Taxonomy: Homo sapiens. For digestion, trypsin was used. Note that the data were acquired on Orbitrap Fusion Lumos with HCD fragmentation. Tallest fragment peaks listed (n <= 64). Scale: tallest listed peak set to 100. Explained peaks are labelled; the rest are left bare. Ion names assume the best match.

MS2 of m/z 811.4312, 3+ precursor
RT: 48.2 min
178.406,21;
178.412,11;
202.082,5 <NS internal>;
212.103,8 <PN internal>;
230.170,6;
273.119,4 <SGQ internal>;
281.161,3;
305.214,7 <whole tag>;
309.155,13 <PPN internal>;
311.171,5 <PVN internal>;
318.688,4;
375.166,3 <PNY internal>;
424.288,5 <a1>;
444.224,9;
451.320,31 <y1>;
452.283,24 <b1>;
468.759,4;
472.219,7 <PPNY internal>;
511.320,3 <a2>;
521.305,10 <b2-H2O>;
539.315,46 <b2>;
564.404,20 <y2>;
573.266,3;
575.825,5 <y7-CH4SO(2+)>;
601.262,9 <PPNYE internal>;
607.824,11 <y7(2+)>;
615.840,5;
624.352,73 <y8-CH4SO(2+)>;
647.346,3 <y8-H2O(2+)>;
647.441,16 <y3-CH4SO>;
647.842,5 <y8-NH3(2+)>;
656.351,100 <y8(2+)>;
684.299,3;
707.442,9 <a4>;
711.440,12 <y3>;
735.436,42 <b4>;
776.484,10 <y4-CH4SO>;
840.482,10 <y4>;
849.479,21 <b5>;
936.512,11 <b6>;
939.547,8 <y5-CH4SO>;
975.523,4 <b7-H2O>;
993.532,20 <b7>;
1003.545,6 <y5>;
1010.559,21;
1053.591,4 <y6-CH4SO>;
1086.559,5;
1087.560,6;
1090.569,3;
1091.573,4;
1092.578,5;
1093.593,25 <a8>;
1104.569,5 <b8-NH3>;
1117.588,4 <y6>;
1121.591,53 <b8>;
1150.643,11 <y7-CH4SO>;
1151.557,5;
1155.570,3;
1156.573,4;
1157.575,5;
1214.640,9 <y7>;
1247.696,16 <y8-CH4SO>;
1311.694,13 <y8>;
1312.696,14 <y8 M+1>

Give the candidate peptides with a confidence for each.
1) (+304.21)-FSPVNSGQPPNYEM(+15.99)LK(+304.21) [99%]

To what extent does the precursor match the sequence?
Theoretical m/z 811.4307; mass error +0.6 ppm.

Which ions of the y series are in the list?
y1, y2, y3, y4, y5, y6, y7 and y8.

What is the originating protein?
Interferon-induced transmembrane protein 2 (IFITM2, Q01629), residues 8 to 23 (shared; other genes: 2).